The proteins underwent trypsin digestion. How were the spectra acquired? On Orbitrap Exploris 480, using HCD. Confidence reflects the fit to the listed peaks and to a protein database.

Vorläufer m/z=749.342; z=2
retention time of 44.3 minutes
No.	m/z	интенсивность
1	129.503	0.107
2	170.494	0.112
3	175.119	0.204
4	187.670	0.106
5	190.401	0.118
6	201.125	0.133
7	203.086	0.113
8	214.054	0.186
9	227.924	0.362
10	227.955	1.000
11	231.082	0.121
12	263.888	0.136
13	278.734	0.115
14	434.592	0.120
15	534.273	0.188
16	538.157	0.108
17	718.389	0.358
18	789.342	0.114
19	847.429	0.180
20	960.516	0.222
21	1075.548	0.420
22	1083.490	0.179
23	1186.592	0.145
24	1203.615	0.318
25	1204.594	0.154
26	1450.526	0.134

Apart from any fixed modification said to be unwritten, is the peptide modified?
Yes, specifically oxidation on M1 and oxidation on M2.

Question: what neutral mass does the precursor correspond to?
The value is 1496.669 Da, the product of (m/z − 1.00728) and 2.

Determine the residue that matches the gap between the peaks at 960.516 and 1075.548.
Observed difference: 115.032. Matching residue: aspartate (D). Residue mass: 115.027.

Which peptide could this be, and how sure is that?
  M[Oxidation]M[Oxidation]QDLEALMLDR (0.99)

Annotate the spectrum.
175.119 y1
534.273 y4
538.157 b4
718.389 y6
847.429 y7
960.516 y8
1075.548 y9
1186.592 y10-NH3
1203.615 y10

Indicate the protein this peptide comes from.
Phosphoglucomutase-1 (GW7_01507, G5BSN2, Heterocephalus glaber), residues 582 to 593; number of other genes with the same peptide: 1.